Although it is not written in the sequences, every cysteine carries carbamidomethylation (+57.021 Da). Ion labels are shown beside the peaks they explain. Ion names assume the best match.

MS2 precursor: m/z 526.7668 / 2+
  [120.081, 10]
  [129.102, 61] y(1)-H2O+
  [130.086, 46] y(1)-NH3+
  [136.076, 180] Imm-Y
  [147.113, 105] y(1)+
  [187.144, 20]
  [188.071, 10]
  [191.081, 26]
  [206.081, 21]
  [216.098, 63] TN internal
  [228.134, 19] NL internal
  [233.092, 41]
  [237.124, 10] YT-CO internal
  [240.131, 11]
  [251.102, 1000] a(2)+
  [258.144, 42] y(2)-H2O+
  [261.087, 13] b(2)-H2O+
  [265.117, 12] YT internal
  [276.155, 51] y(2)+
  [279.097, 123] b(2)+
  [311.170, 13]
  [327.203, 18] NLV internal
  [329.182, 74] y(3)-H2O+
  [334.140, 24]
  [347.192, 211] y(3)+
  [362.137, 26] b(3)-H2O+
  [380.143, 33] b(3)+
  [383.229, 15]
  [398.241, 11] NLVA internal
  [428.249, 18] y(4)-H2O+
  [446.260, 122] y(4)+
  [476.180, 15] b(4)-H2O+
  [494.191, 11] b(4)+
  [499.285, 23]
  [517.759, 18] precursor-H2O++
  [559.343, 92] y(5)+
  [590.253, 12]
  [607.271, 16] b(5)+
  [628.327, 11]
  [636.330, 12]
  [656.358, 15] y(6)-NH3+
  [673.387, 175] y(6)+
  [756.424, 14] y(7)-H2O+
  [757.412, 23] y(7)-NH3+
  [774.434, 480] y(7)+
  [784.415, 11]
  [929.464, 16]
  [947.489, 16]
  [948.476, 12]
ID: DYTNLVAEK
Conf.: 0.99
Theoretical neutral mass: 1051.5186 Da | Precursor mass error: +0.4 ppm | Bonds covered: 7 of 8 | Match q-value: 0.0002 | Measured neutral mass: 1051.519 Da | Order taken from the database: D1-Y2

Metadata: Protein cleavage by trypsin. Tandem mass spectra were obtained on Orbitrap Exploris 480 by means of HCD fragmentation.